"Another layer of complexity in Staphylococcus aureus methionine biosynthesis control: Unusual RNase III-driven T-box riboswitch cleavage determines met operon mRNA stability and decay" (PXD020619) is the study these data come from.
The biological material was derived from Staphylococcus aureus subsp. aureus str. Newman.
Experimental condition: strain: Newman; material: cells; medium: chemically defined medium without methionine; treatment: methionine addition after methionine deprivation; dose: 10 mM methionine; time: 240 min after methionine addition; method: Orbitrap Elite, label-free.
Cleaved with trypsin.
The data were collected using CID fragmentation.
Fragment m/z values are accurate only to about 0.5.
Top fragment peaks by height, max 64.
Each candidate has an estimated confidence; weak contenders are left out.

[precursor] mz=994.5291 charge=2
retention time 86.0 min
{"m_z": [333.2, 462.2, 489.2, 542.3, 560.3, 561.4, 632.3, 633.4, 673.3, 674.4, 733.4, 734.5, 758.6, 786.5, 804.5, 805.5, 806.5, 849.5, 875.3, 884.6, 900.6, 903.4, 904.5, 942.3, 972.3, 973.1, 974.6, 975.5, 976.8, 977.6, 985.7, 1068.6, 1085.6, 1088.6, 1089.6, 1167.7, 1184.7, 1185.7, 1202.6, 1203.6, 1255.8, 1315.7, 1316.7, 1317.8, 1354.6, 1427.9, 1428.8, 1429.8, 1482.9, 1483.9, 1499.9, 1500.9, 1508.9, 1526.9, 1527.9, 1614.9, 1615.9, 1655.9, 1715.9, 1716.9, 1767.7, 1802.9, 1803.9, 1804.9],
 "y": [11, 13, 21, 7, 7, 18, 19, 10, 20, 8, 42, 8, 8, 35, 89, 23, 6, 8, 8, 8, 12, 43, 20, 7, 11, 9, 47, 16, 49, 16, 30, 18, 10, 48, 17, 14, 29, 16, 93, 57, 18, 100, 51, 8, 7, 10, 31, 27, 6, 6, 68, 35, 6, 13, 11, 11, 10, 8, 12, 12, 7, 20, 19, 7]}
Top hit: [Carbamidomethyl]-KSTDALLNNAVATAVETGR
Confidence in the match: likely, 80%
Not ruled out: K[Carbamidomethyl]STDALLNNAVATAVETGR [unlikely, 5%]
Protein match: Pyruvate kinase (pyk, Q99TG5); Precursor neutral mass: 1987.044 Da
Annotated peaks under the best match: 333.2 [y3], 462.2 [y4], 561.4 [y5], 632.3 [y6], 733.4 [y7], 804.5 [y8], 903.4 [y9], 974.6 [y10], 1088.6 [y11], 1202.6 [y12], 1315.7 [y13], 1428.8 [y14], 1499.9 [y15], 1614.9 [y16], 1715.9 [y17], 1802.9 [y18], 489.2 [b4], 560.3 [b5], 673.3 [b6], 786.5 [b7], 900.6 [b8], 1085.6 [b10], 1184.7 [b11], 1255.8 [b12], 1526.9 [b15], 1655.9 [b16], 1482.9 [y15-17], 849.5 [y17-18^2], 542.3 [b5-18], 1068.6 [b10-17], 1508.9 [b15-18], 985.7 [p-18^2], 633.4 [y6 isotope], 674.4 [b6 isotope], 734.5 [y7 isotope], 805.5 [y8 isotope], 904.5 [y9 isotope], 975.5 [y10 isotope], 1089.6 [y11 isotope], 1185.7 [b11 isotope], 1203.6 [y12 isotope], 1316.7 [y13 isotope], 1429.8 [y14 isotope], 1483.9 [y15-17 isotope], 1500.9 [y15 isotope], 1527.9 [b15 isotope], 1615.9 [y16 isotope], 1716.9 [y17 isotope], 1803.9 [y18 isotope]